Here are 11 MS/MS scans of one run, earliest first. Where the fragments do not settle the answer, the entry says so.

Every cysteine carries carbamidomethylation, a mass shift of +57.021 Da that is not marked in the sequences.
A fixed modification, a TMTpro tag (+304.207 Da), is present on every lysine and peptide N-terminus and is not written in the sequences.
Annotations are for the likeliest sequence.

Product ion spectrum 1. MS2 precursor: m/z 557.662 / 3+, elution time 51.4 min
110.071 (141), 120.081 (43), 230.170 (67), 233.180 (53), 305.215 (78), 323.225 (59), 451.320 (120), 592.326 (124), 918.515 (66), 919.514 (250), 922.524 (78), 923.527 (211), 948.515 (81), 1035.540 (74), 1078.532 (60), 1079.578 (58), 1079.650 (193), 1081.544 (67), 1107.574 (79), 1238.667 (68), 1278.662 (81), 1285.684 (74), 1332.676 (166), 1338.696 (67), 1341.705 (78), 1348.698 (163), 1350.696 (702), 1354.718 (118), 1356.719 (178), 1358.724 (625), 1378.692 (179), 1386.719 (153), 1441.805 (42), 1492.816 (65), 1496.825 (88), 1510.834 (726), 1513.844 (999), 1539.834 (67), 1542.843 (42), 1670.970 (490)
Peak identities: none made
Candidate: no peptide assigned

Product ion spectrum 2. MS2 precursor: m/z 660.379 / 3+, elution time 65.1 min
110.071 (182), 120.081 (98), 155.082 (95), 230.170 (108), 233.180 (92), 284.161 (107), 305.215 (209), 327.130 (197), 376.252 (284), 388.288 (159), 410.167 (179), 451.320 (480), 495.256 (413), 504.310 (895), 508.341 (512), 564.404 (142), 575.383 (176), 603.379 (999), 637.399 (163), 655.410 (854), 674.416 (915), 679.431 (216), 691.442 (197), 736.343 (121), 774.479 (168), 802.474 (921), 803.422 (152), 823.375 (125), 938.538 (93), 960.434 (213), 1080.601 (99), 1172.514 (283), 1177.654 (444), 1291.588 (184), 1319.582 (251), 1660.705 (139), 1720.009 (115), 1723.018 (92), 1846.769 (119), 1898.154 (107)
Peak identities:
y1 451.320
y2 508.341
y3 655.410
y8 1080.601
y9 1177.654
b1 376.252
b2 504.310
b3 603.379
b4 674.416
b5 802.474
y3-H2O 637.399
b7-H2O 938.538
a3 575.383
a5 774.479
int(PG) 155.082
int(PGGD) 327.130
int(PGGDT(-18.01)) 410.167
imm. F 120.081
whole tag 305.215
Candidate: AQVAQPGGDT(-18.01)IFGK
Posterior probability: 45%
Could also be: AQVAQPGGD(-18.01)TIFGK, 35%
Too few site-determining ions to place the modification firmly.

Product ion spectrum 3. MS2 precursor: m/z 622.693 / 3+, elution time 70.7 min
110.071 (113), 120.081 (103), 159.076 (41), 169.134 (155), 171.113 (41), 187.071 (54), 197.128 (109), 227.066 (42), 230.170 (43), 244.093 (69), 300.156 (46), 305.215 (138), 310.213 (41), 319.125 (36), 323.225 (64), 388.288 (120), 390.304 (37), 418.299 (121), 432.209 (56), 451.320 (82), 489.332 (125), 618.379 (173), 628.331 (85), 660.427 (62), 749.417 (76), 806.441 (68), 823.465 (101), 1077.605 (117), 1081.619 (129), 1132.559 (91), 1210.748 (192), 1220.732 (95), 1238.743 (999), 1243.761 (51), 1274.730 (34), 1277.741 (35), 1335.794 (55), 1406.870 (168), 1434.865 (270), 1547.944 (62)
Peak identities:
y3 319.125
y4 432.209
y6 628.331
b1 418.299
b2 489.332
b3 618.379
b4 749.417
b5 806.441
b6 1238.743
b7 1335.794
b8 1434.865
b9 1547.944
y2-H2O 244.093
b6-H2O 1220.732
a1 390.304
a6 1210.748
a8 1406.870
int(GE-CO) 159.076
int(PV-CO) 169.134
int(LG) 171.113
int(GE) 187.071
int(PV) 197.128
int(LGE) 300.156
int(PVL) 310.213
whole tag 305.215
Candidate: IAEMGKPVLGEN
Posterior probability: 99%
Could also be: none

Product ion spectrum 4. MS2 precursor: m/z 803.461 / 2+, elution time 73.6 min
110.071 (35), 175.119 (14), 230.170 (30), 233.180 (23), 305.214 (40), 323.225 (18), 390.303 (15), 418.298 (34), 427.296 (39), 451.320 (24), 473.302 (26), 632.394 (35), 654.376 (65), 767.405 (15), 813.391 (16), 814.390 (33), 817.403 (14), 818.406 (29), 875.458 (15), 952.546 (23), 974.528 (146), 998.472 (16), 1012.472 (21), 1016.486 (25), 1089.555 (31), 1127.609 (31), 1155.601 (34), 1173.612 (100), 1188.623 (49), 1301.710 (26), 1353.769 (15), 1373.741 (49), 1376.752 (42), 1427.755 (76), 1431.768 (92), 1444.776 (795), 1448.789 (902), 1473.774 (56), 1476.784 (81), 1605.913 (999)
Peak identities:
y1 451.320
y5 952.546
y6 1089.555
y7 1188.623
b1 418.298
b3 654.376
b7 1155.601
a1 390.303
a7 1127.609
parent 1605.913
whole tag 305.214
Candidate: LVDVICEK, carrying a sodium ion in place of a proton (+21.982 Da) at an undetermined site
Posterior probability: 40%
Could also be: none

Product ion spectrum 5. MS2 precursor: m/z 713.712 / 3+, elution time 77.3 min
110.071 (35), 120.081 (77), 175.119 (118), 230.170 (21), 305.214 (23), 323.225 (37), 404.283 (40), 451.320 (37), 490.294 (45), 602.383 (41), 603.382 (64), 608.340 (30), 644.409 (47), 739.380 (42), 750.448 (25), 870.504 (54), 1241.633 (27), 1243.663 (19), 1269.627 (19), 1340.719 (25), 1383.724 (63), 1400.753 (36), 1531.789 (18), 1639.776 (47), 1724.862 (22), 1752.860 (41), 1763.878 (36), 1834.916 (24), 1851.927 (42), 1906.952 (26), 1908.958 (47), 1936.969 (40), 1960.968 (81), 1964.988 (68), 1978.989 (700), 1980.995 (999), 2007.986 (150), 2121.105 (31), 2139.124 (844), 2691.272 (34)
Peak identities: none made
Candidate: none found

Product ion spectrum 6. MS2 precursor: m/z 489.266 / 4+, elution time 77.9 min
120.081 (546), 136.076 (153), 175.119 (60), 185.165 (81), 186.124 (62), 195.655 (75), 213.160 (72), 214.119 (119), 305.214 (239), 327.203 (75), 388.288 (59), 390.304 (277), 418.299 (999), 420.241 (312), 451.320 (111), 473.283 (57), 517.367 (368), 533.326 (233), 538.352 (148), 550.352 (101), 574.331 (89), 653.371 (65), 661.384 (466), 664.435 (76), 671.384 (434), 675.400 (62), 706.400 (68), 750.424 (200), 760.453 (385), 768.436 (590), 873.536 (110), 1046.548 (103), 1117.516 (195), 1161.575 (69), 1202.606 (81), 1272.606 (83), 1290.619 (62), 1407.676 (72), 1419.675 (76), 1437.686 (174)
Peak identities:
y1 451.320
y2 538.352
y8 1161.575
y9 1290.619
y10 1437.686
b1 418.299
b2 517.367
b3 664.435
b7 1117.516
y9-H2O 1272.606
y10-H2O 1419.675
a1 390.304
imm. F 120.081
whole tag 305.214
Candidate: IVFEDGNISVSK with a calcium ion in place of two protons (+37.947 Da); the site is not settled
Posterior probability: 90%
Could also be: none

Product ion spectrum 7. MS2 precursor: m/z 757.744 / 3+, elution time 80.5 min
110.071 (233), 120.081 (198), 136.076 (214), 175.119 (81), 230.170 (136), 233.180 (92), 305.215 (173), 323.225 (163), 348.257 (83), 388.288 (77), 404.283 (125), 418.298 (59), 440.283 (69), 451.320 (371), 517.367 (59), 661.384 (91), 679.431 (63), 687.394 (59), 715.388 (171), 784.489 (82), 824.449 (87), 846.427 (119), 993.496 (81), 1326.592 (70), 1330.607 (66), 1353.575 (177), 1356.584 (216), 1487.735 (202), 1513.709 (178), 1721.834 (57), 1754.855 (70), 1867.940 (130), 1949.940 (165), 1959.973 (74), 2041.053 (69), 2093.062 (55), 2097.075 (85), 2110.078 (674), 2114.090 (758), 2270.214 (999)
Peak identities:
y1 451.320
y4 784.489
y13 1754.855
y14 1867.940
b1 404.283
b2 517.367
b11 1487.735
b13 1721.834
imm. Y 136.076
whole tag 305.215
Candidate: VIGIECSSISDYAVK + a sodium ion in place of a proton (+21.982 Da) (site open)
Posterior probability: 40%
Could also be: none

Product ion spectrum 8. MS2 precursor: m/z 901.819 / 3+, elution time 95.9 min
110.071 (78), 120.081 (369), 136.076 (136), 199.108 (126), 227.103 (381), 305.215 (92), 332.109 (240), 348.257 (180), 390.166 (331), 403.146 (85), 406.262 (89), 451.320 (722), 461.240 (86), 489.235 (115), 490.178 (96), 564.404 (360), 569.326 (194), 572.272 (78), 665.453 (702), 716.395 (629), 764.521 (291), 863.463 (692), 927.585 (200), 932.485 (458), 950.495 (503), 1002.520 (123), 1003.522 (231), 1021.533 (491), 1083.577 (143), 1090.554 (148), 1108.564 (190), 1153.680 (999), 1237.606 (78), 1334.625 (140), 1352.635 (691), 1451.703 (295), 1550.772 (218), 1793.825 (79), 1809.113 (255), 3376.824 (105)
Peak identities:
y1 451.320
y2 564.404
y3 665.453
y4 764.521
y5 927.585
y7 1153.680
b1 406.262
b2 569.326
b3 716.395
b4 863.463
b5 950.495
b6 1021.533
b7 1108.564
b8 1237.606
b9 1352.635
b10 1451.703
b11 1550.772
b5-H2O 932.485
b6-H2O 1003.522
b7-H2O 1090.554
b9-H2O 1334.625
int(PE-CO) 199.108
int(PE) 227.103
int(SED) 332.109
int(PEY) 390.166
int(ASED) 403.146
int(VPEY) 489.235
imm. F 120.081
imm. Y 136.076
whole tag 305.215
Candidate: TYFFSASEDVVPEYVTLK
Posterior probability: 99%
Could also be: none

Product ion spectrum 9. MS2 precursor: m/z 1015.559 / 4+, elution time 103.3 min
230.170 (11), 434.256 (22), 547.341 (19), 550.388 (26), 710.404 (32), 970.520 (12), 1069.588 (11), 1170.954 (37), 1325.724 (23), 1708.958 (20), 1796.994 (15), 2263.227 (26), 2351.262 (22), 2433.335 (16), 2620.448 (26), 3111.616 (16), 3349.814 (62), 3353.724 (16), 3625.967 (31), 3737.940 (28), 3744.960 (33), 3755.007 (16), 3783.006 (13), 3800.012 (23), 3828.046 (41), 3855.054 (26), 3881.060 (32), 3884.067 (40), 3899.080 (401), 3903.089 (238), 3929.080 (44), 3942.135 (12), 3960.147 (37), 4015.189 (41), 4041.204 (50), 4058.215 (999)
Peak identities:
y2 550.388
y9 1325.724
y14 1796.994
y19 2351.262
y21 2620.448
y27 3349.814
y29 3625.967
b1 434.256
b2 547.341
b3 710.404
b5 970.520
b6 1069.588
b11 1708.958
b16 2263.227
b18 2433.335
b24 3111.616
b29 3942.135
Candidate: EIYPYVIQELRPTLNELGISTPEELGLDKV + a sodium ion in place of a proton (+21.982 Da) (site open)
Posterior probability: 40%
Could also be: none

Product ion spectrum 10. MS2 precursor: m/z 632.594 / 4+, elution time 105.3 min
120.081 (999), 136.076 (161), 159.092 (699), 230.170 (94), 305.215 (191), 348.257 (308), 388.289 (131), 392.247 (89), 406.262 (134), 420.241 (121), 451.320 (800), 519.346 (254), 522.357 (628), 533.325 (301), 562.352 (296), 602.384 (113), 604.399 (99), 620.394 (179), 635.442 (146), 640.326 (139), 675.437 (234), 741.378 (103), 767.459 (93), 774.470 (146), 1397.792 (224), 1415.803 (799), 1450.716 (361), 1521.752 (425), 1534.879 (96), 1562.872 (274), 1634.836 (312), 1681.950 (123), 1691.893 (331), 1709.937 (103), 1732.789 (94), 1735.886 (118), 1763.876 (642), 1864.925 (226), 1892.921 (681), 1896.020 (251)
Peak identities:
y1 451.320
y2 522.357
y3 635.442
b1 406.262
b2 519.346
b3 620.394
b4 767.459
b9 1450.716
b10 1521.752
b11 1634.836
b12 1763.876
b13 1892.921
b3-H2O 602.384
a12 1735.886
a13 1864.925
imm. F 120.081
whole tag 305.215
Candidate: TITFEQFQEALEELAK, carrying a sodium ion in place of a proton (+21.982 Da) at an undetermined site
Posterior probability: 90%
Could also be: none

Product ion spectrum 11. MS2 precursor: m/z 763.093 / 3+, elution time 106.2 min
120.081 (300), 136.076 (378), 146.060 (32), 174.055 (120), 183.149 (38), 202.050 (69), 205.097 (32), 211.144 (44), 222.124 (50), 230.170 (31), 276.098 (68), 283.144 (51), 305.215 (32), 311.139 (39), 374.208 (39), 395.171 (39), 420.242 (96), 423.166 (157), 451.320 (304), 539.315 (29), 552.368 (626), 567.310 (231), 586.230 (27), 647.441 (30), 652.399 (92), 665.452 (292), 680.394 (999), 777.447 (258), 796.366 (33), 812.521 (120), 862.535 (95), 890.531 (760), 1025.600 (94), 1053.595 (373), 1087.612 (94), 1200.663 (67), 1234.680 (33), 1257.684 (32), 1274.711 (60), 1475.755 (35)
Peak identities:
y1 451.320
y2 552.368
y3 665.452
y4 812.521
y6 1087.612
y7 1234.680
b1 420.242
b2 567.310
b3 680.394
b4 777.447
b5 890.531
b6 1053.595
b7 1200.663
b8 1257.684
b9 1475.755
y3-H2O 647.441
a2 539.315
a3 652.399
a5 862.535
a6 1025.600
int(LP-CO) 183.149
int(FG) 205.097
int(LP) 211.144
int(GW(+31.99)) 276.098
int(YF-CO) 283.144
int(YF) 311.139
int(PLY) 374.208
int(FGW(+31.99)) 423.166
int(YFGW(+31.99)) 586.230
int(PLYFGW(+31.99)) 796.366
imm. F 120.081
imm. Y 136.076
whole tag 305.215
Candidate: DFLPLYFGW(+31.99)FLTK
Posterior probability: 90%
Could also be: none

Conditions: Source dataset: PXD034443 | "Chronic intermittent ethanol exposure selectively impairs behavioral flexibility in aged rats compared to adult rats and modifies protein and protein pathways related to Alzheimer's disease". The sample is from Rattus norvegicus. Sample details: material: hippocampus; time: aged (70 weeks old at start); tmt mix: ethanol gavage and water gavage rats; fraction: 6. Proteolysis was carried out with trypsin. The mass spectrometer used for acquisition was Q Exactive HF.